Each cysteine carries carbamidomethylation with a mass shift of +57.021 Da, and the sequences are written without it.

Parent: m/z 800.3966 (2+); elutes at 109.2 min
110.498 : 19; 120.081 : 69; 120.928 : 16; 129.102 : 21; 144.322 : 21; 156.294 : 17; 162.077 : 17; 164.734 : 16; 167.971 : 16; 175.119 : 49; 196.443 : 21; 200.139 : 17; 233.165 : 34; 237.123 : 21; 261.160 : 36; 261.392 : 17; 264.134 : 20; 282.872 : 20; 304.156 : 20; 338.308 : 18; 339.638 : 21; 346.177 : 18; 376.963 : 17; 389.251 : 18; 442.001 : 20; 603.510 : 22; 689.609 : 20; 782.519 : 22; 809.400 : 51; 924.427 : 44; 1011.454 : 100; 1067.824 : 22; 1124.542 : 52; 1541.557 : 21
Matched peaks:
| m/z | ion |
|---|---|
| 175.119 | y1 +R |
| 389.251 | y3 +TL |
| 809.400 | y7 |
| 924.427 | y8 +D |
| 1011.454 | y9 +S |
| 1124.542 | y10 +L |
| 261.160 | b2 +IF |
| 233.165 | a2 |
| 346.177 | internal MTL |
| 120.081 | F immonium |
First choice: IFSQLSDGMTMTLR (99%)
Elemental formula: C68H114N18O22S2
Monoisotopic mass: 1598.7796 Da
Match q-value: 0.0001
From protein: Zgc:136872 (LOC115565930, A0A671WTC6)
Location: 593-606
Species: Sparus aurata
Precursor neutral mass: 1598.779 Da

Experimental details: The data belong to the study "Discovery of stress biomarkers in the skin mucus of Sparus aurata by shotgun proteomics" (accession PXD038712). Species sampled: Sparus aurata. Cleavage enzyme: trypsin. These spectra were measured on Q Exactive.